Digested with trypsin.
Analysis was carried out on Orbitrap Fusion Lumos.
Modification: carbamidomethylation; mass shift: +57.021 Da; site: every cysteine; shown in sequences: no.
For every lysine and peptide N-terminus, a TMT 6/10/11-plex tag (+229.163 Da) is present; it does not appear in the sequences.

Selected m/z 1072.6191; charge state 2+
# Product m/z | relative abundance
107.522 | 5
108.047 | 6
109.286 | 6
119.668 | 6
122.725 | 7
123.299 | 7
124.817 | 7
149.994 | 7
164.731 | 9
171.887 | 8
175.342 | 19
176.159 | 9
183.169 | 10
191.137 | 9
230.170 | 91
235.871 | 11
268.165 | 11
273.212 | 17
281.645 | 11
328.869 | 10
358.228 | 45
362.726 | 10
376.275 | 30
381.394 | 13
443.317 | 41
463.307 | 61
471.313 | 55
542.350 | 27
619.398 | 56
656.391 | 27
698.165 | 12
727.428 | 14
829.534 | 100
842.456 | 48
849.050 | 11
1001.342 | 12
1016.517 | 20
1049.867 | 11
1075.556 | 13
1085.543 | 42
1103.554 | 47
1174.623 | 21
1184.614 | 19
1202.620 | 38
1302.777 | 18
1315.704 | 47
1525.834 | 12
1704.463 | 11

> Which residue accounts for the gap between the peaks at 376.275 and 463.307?
Delta = 87.032; match: serine (S) (residue mass 87.032).

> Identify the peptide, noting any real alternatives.
AGIAGGADSSSVLPIGVSK (confident)

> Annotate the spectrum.
m/z 376.275: y1
m/z 463.307: y2
m/z 619.398: y4
m/z 829.534: y6
m/z 1302.777: y11
m/z 358.228: b2
m/z 471.313: b3
m/z 542.350: b4
m/z 656.391: b6
m/z 727.428: b7
m/z 842.456: b8
m/z 1016.517: b10
m/z 1103.554: b11
m/z 1202.620: b12
m/z 1315.704: b13
m/z 1525.834: b15
m/z 1085.543: b11-H2O
m/z 1184.614: b12-H2O
m/z 273.212: a1
m/z 443.317: a3
m/z 1075.556: a11
m/z 1174.623: a12
m/z 268.165: internal PIG
m/z 230.170: whole tag

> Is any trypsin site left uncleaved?
The peptide contains none.

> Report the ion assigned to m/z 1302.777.
The peak at m/z 1302.777 is assigned to y11, which represents the last 11 residues (SSSVLPIGVSK), charge 1+.

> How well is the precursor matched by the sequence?
Calculated m/z: 1072.6200; error: -0.8 ppm.

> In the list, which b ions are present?
b2, b3, b4, b6, b7, b8, b10, b11, b12, b13 and b15.